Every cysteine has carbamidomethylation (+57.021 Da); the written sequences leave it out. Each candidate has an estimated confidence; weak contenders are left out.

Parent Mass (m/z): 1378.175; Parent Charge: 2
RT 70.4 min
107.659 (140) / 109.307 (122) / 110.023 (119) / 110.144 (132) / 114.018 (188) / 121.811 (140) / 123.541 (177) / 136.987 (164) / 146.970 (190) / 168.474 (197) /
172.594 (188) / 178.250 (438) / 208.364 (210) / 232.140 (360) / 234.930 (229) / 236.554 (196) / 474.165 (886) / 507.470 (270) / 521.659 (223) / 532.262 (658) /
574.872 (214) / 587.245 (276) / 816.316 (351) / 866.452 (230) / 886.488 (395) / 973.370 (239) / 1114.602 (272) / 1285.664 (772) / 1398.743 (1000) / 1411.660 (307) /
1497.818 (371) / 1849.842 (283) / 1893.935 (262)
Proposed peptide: (ac)-MANDLNDGGTNLVLGNLDQLINWGR - 40%
Assignments:
- 232.140: y2 +GR
- 532.262: y4 +NW
- 886.488: y7 +QLI
- 1114.602: y9 +LD
- 1285.664: y11 +GN
- 1398.743: y12 +L
- 1497.818: y13 +V
- 474.165: b4
- 587.245: b5 +L
- 816.316: b7 +ND

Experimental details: Sample: Prevotella intermedia ATCC 25611 = DSM 20706. Proteolysis was carried out with trypsin. MS used: Orbitrap Fusion Lumos.